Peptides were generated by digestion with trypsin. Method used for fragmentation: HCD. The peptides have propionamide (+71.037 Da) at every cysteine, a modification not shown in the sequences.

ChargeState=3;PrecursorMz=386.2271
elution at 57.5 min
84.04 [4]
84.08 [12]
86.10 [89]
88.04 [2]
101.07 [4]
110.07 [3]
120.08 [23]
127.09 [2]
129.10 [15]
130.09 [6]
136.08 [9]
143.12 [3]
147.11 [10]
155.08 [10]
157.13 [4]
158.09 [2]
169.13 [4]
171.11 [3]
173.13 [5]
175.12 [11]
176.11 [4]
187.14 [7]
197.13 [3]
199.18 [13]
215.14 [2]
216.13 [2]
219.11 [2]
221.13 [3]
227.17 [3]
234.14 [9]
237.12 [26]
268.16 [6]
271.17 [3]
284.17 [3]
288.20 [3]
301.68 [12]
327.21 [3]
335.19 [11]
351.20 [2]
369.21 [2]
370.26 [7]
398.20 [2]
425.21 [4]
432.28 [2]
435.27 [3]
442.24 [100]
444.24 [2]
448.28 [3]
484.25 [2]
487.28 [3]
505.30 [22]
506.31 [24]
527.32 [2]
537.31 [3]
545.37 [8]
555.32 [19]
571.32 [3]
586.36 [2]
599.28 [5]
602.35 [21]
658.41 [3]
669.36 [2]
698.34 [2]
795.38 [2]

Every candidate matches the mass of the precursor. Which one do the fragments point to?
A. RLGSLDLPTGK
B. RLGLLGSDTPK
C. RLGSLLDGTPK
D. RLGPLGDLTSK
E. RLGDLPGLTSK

Candidate E. A count of matched b and y ions gives 4 for A, 3 for B, 4 for C, 6 for D and 11 for E.

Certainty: firm, 99%
Identified fragments: immonium K-NH3 at 84.08, immonium L/I at 86.10, immonium D at 88.04, b2-NH3(2+) at 127.09, y1-H2O at 129.10, y1-NH3 at 130.09, int. LG-CO at 143.12, y1 at 147.11, int. PG at 155.08, int. LG at 171.11, int. LT-CO at 187.14, int. LT-H2O at 197.13, int. LT at 215.14, y2-H2O at 216.13, y2 at 234.14, int. LPG at 268.16, y6(2+) at 301.68, b3 at 327.21, y3 at 335.19, int. PGLT at 369.21, b4-NH3 at 425.21, b4 at 442.24, y9(2+) at 444.24, y4 at 448.28, y5-H2O at 487.28, y5 at 505.30, a5 at 527.32, b5 at 555.32, y6 at 602.35